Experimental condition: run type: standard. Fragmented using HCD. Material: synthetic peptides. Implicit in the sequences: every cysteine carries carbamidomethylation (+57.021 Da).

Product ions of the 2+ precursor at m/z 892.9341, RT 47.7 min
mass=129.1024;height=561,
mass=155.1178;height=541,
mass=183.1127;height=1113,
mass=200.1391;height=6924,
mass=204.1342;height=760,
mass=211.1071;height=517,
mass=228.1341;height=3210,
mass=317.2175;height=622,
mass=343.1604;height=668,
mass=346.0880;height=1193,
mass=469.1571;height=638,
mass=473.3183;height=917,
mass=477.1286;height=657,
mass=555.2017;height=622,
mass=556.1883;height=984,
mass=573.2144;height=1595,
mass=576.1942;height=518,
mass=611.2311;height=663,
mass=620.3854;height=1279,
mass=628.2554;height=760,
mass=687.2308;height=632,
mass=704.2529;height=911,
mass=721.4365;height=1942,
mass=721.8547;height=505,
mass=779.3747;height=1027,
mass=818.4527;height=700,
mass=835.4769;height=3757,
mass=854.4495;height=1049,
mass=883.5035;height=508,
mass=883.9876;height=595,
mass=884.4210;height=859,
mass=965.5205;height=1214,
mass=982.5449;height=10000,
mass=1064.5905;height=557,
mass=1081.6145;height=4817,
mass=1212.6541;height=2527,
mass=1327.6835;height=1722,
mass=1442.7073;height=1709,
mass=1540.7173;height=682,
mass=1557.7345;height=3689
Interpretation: NLDDDMVFNTFRLGK
ID confidence: 99%
Elemental formula: C78H121N21O25S
Monoisotopic mass: 1783.8563 Da
Mass error: -1.5 ppm
Matched intensity: 90%
Order not shown by the fragments: N1-L2, G14-K15
Matched peaks: 204.1342 [y2], 317.2175 [y3], 473.3183 [y4], 620.3854 [y5], 721.4365 [y6], 835.4769 [y7], 982.5449 [y8], 1081.6145 [y9], 1212.6541 [y10], 1327.6835 [y11], 1442.7073 [y12], 721.8547 [y12(2+)], 1557.7345 [y13], 779.3747 [y13(2+)], 228.1341 [b2], 343.1604 [b3], 573.2144 [b5], 704.2529 [b6], 129.1024 [y1-H2O], 818.4527 [y7-NH3], 965.5205 [y8-NH3], 1064.5905 [y9-NH3], 1540.7173 [y13-NH3], 211.1071 [b2-NH3], 555.2017 [b5-H2O], 556.1883 [b5-NH3], 687.2308 [b6-NH3], 200.1391 [a2], 884.4210 [p-NH3(2+)], 346.0880 [internal DDD], 477.1286 [internal DDDM]